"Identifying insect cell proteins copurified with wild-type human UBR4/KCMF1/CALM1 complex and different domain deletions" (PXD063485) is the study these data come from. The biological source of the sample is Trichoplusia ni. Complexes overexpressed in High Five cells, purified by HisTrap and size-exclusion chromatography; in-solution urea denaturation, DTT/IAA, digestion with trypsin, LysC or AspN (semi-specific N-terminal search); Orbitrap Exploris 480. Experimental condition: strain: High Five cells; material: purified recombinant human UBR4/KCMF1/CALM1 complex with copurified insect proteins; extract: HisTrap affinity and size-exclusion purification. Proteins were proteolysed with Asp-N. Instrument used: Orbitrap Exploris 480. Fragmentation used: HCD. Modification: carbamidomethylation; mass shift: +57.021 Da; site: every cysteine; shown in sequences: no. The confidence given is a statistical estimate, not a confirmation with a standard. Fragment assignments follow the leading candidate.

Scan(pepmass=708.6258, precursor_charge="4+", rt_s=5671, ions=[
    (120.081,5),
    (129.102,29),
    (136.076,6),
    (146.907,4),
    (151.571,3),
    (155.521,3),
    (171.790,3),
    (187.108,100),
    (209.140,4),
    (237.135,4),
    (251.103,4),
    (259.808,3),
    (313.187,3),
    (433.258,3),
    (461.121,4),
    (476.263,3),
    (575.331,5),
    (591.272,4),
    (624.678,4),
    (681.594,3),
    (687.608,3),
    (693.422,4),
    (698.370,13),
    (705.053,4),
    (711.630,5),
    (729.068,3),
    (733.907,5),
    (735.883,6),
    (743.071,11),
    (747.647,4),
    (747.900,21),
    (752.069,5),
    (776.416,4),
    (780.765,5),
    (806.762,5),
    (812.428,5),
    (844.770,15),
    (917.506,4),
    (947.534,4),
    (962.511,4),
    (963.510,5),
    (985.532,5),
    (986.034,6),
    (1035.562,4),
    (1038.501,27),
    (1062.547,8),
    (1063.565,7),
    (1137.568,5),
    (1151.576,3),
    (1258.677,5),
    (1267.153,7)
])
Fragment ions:
187.108  y2
1063.565  y19++
947.534  b8
1062.547  b9
1258.677  b11
698.370  b12++
747.900  b13++
985.532  b17++
844.770  b22+++
591.272  b5-H2O
251.103  a2
209.140  internal VH-CO
237.135  internal VH
433.258  internal PVHV
476.263  internal PQIH
575.331  internal PQIHV
120.081  imm F
136.076  imm Y
986.034  b17++ iso1
Putative IDs: {"DYKTTPKIDPVHVPQIHVSNFDLPA": 0.90}
Modified residues: none | Intensity explained: 54% | Cleavages seen: 9 of 24 | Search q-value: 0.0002 | Protein match: Ankyrin repeat domain-containing protein 11 isoform X1 (LOC113494010, A0A7E5VHW3) | Protein's organism: Trichoplusia ni